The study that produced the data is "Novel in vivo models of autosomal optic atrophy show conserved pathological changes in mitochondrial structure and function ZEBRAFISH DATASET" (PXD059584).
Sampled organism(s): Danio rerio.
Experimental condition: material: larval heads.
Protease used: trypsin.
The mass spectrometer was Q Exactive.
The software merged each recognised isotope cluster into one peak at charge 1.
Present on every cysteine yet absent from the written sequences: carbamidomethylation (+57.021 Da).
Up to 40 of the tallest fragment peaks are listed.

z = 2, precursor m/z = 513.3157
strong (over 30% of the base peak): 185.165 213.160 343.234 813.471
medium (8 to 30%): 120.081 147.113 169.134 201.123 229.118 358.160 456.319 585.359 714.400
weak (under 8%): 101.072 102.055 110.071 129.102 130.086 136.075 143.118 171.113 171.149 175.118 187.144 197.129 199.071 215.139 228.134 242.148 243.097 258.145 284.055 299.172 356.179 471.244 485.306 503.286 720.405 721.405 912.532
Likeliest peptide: LVVEELPVK
Probability: 99%
Close rivals: none
Theoretical neutral mass: 1024.6168 Da | Precursor mass error: -0.0 ppm | Species: Danio rerio | Precursor neutral mass: 1024.617 Da | Order not shown by the fragments: P7-V8
Peak identities: 102.055 is E immonium; 129.102 is y1-H2O; 130.086 is y1-NH3; 147.113 is y1; 169.134 is int PV-CO; 185.165 is a2; 197.129 is int PV; 201.123 is int VE-CO; 213.160 is b2; 229.118 is int VE; 343.234 is y3; 358.160 is int VEE; 456.319 is y4; 471.244 is int VEEL; 585.359 is y5; 714.400 is y6; 813.471 is y7; 912.532 is y8